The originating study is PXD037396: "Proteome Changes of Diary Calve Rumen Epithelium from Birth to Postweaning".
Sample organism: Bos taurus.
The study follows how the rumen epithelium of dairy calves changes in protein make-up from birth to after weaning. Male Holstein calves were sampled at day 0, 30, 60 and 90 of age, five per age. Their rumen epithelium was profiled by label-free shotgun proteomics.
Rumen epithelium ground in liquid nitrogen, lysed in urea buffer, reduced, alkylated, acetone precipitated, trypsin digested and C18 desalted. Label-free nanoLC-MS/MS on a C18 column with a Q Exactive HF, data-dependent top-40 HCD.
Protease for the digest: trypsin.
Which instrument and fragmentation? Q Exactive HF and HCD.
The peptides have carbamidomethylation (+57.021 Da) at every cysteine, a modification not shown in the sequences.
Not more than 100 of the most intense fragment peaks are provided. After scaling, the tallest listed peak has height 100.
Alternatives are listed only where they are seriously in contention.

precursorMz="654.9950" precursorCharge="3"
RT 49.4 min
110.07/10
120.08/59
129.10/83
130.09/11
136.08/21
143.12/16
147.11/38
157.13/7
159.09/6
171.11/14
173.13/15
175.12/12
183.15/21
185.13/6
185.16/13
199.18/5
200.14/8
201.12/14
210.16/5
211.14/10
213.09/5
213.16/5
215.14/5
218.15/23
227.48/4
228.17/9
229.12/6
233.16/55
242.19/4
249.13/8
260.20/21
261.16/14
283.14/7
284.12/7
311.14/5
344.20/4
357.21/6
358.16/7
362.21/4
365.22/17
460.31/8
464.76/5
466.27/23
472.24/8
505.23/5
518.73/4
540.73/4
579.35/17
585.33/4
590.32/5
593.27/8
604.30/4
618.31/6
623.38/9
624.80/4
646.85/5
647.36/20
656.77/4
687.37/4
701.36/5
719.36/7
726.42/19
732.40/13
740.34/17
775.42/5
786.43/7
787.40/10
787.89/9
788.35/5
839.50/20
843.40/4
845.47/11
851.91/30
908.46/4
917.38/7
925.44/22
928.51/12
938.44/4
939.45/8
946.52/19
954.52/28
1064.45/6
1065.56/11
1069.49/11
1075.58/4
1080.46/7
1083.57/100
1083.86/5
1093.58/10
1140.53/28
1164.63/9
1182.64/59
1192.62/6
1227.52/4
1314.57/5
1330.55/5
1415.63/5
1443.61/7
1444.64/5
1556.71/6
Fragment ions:
* 120.08 = Imm-F
* 129.10 = y1-H2O
* 130.09 = y1-NH3
* 136.08 = Imm-Y
* 147.11 = y1
* 233.16 = a2
* 242.19 = y2-H2O
* 260.20 = y2
* 261.16 = b2
* 362.21 = a3
* 460.31 = y4
* 623.38 = y5
* 786.43 = y6
* 851.91 = y13^2
* 925.44 = y14^2
* 1064.45 = b8
Proposed sequence: LFECDRDQLYYSLLK
Conf.: 99%
Lower-ranked matches: none
Modifications: only the fixed ones
Elemental formula: C89H135N21O27S
Precursor error: +3.8 ppm
Explained intensity: 30%
Bond coverage: 8 of 14
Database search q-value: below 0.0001
Species: Bos taurus
Measured neutral mass: 1961.963 Da
Another precursor seems to contribute: KVEDLFLTFAK [z=2] - y2 218.15, b2 228.17, b3 357.21, y3 365.22, y4 466.27, b4 472.24, y5 579.35, b5 585.33, y6 726.42, b6 732.40, y7 839.50, b7 845.47, y8 954.52, y9 1083.57, b10 1164.63, y10 1182.64